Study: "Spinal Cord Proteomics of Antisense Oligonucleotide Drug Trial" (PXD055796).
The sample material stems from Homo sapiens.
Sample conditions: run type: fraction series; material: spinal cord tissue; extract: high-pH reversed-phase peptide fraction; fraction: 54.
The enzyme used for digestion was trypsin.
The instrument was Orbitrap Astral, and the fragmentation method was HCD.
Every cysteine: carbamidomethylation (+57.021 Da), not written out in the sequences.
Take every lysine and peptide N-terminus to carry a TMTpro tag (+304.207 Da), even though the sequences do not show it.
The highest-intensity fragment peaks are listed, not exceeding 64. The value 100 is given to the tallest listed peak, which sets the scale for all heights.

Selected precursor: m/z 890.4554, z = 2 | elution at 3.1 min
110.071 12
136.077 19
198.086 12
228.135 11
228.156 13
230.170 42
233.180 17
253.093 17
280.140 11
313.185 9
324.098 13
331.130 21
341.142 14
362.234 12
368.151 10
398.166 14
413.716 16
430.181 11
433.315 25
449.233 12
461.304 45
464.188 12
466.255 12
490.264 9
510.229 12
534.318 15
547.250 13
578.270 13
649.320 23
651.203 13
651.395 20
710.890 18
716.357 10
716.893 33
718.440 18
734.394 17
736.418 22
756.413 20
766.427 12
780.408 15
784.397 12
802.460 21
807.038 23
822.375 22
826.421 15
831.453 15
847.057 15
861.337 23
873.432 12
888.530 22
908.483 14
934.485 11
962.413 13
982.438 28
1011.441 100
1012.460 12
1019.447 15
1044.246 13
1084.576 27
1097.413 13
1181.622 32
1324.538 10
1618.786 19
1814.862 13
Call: GVCYTEDEAK, probability 0.75; other, probability 0.25
Observed mass: 1778.896 Da
Ions assigned: 651.395 is y3, 766.427 is y4, 362.234 is b1, 461.304 is b2, 784.397 is b4, 433.315 is a2, 136.077 is imm Y